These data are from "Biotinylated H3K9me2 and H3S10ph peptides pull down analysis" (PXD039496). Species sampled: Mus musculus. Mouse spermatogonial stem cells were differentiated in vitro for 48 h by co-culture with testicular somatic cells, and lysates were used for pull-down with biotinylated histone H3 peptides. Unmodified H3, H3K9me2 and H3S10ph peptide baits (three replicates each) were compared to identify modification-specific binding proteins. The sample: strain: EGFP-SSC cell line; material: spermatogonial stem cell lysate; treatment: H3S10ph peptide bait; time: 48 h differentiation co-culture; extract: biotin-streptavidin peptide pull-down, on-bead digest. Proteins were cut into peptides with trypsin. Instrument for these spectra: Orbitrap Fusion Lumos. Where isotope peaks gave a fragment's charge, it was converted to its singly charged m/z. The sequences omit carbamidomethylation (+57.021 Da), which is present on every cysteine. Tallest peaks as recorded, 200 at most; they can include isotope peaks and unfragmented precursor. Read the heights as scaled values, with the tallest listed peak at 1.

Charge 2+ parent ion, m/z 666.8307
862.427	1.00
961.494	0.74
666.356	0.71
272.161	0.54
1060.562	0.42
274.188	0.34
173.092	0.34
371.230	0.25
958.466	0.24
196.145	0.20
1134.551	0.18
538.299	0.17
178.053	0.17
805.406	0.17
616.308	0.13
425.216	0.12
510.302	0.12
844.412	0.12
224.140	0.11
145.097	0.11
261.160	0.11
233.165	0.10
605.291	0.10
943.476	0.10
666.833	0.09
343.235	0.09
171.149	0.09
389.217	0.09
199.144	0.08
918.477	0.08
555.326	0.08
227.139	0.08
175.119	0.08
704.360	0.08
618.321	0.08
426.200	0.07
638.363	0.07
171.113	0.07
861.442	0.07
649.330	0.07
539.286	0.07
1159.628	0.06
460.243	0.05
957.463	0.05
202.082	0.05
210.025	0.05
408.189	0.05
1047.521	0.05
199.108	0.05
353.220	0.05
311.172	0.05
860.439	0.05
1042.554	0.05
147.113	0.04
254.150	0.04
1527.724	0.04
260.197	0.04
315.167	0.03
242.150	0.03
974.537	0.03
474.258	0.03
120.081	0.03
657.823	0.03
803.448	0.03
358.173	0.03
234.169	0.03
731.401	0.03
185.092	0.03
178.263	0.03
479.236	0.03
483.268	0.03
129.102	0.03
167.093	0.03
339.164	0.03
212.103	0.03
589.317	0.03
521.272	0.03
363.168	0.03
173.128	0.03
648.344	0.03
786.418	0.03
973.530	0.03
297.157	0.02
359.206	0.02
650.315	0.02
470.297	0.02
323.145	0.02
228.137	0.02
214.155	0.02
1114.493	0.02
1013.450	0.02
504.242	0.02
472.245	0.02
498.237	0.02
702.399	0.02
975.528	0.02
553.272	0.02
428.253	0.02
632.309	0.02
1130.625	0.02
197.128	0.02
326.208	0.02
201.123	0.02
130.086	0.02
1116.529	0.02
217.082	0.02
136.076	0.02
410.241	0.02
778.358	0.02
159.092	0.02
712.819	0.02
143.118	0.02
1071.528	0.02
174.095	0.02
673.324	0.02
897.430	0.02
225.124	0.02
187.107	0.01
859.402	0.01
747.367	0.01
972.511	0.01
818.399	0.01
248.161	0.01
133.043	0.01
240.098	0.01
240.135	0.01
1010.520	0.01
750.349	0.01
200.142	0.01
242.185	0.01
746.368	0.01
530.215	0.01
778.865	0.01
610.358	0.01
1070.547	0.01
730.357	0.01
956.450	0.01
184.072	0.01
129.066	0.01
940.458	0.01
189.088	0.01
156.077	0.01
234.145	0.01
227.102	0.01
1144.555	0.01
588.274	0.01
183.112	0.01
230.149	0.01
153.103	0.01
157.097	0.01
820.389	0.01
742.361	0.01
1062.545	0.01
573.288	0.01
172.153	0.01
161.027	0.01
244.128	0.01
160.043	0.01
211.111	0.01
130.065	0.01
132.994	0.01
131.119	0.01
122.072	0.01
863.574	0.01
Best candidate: TPSEDTIEAELK
Est. probability: 0.90
PTMs: none | Monoisotopic mass: 1331.6456 Da | Mass error: +0.9 ppm | Matched intensity: 11% | Protein match: Zinc finger protein 809 (Zfp809, G3X9G7) | Species: Mus musculus | Observed mass: 1331.647 Da
Explained peaks: y1-H2O (129.102), y1-NH3 (130.086), y1 (147.113), a2 (171.113), b2 (199.108), y2-H2O (242.185), y2 (260.197), y3-H2O (371.230), b5 (530.215), y5 (589.317), y11^2+ (616.308), prec-H2O^2+ (657.823), prec^2+ (666.833), y6 (702.399), y7-NH3 (786.418), y7 (803.448), y8 (918.477), y9 (1047.521), y10-H2O (1116.529), y10 (1134.551)